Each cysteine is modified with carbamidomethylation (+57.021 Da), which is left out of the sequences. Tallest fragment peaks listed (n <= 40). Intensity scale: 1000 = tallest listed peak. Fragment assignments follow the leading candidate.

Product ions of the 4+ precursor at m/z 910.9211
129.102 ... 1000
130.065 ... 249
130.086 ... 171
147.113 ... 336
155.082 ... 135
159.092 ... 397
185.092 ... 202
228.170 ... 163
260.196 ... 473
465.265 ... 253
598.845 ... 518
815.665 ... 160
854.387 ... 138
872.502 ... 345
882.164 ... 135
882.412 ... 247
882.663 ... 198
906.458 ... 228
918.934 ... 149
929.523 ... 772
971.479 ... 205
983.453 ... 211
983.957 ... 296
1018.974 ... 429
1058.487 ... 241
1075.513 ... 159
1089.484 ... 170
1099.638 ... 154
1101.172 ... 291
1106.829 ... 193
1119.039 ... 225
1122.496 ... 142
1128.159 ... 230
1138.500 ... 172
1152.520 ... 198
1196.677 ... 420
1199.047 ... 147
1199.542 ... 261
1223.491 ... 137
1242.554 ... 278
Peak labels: y1 = 147.113 | y8 = 906.458 | y10 = 1152.520 | y15 2+ = 918.934 | y16 2+ = 983.453 | y17 2+ = 1018.974 | y18 2+ = 1075.513 | y20 2+ = 1199.047 | y21 2+ = 1242.554 | y30 3+ = 1138.500 | b2 = 228.170 | b10 = 971.479 | b20 2+ = 1119.039 | y1-H2O = 129.102 | y1-NH3 = 130.086 | imm(W) = 159.092 | y16 2+ M+1 = 983.957 | y20 2+ M+1 = 1199.542
Ranking:
1. KVPTSNTEGGWSCSLAEYIRHN(deam)DMPIYEAADK (0.85)
Mods: deamidation on N22; Formula: C157H238N42O54S2; Precursor mass error: -1.6 ppm; Explained intensity: 46%; Backbone bonds with an ion: 12 of 31; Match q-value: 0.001; Neutral mass: 3639.655 Da; Stretches of unproven order: K1-V2, P3-G10, C13-S14, Y18-R20, H21-N22, D23-M24, P25-D31

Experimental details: The digesting enzyme was trypsin. Fragmentation: HCD; instrument: Orbitrap Exploris 480.